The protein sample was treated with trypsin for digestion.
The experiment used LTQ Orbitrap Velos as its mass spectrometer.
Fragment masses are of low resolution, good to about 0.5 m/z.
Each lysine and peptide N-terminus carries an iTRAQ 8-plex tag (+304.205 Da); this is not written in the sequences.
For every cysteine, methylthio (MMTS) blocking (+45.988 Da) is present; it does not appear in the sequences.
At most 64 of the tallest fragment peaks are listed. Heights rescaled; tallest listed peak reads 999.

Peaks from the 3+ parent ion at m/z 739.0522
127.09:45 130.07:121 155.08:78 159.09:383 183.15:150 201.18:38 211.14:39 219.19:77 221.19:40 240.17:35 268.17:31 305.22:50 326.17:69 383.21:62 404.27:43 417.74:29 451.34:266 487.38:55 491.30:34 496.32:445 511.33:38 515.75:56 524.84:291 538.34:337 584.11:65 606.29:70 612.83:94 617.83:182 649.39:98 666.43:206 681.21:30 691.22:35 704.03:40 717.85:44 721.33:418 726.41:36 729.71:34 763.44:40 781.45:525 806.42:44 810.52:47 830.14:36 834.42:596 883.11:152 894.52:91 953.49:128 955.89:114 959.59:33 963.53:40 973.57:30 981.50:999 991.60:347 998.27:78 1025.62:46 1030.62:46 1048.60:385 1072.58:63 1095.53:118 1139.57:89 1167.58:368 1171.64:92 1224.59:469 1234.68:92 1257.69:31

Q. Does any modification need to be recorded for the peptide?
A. Modifications to report: none.

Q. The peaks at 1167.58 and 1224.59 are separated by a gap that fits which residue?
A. Gap: 57.01 | Match: glycine (G) | Residue mass: 57.02

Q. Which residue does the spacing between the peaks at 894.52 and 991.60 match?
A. Observed difference: 97.08. Matching residue: proline (P). Residue mass: 97.05.

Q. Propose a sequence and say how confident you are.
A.
1) GEDDLFWGPIDQSK | 0.99

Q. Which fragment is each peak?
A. 451.34: y1, 538.34: y2, 666.43: y3, 781.45: y4, 894.52: y5, 991.60: y6, 496.32: y6^2+, 1048.60: y7, 524.84: y7^2+, 1234.68: y8, 617.83: y8^2+, 491.30: b2, 606.29: b3, 721.33: b4, 834.42: b5, 981.50: b6, 1167.58: b7, 1224.59: b8, 612.83: b8^2+, 717.85: b10^2+, 883.11: b13^2+, 649.39: y3-17, 763.44: y4-18, 973.57: y6-18, 1030.62: y7-18, 963.53: b6-18, 806.42: a5, 953.49: a6, 1139.57: a7, 159.09: Imm-W

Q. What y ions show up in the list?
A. y1, y2, y3, y4, y5, y6, y7 and y8.

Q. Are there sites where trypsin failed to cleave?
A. There are none.

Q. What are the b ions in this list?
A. b2, b3, b4, b5, b6, b7, b8, b10 and b13.